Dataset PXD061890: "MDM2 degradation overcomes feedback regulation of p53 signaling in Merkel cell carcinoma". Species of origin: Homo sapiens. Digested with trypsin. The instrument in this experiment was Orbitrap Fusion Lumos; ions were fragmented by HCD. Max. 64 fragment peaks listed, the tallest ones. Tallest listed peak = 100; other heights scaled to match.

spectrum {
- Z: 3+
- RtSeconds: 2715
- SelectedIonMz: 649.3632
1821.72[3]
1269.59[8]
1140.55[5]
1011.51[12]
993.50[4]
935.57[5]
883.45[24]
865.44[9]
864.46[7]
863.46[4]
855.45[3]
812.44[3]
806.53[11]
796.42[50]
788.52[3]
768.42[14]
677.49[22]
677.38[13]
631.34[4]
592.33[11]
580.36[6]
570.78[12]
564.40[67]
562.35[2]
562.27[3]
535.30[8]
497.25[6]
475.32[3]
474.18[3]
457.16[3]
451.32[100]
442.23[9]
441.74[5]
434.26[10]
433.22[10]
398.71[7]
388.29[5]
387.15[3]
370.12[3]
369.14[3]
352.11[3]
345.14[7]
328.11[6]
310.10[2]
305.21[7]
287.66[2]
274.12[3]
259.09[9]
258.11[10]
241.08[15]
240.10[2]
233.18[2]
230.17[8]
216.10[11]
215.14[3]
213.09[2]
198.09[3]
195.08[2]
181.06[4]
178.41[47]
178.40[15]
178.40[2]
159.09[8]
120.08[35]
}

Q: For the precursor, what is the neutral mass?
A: M = (m/z − 1.00728) × 3 = 1945.068 Da.

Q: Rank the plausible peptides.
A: (+304.21)-ETGGFSQEELLK(+304.21) 99%

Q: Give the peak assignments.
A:
- imm. F, 120.08
- internal-SQ-H2O, 198.09
- internal-SQ, 216.10
- internal-QE-H2O, 240.10
- internal-EE-H2O, 241.08
- internal-QE, 258.11
- internal-EE, 259.09
- cleaved tag, 305.21
- internal-SQE, 345.14
- internal-QEE-H2O, 369.14
- internal-QEE, 387.15
- b1, 434.26
- y1, 451.32
- internal-SQEE, 474.18
- b2, 535.30
- y2, 564.40
- b3, 592.33
- b4-H2O, 631.34
- y3, 677.49
- a5, 768.42
- y4-H2O, 788.52
- b5, 796.42
- y4, 806.53
- a6, 855.45
- b6-H2O, 865.44
- b6, 883.45
- y5, 935.57
- b7-H2O, 993.50
- b7, 1011.51
- b8, 1140.55
- b9, 1269.59

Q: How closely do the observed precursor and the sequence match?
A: Calculated m/z 649.3624 implies an error of +1.2 ppm.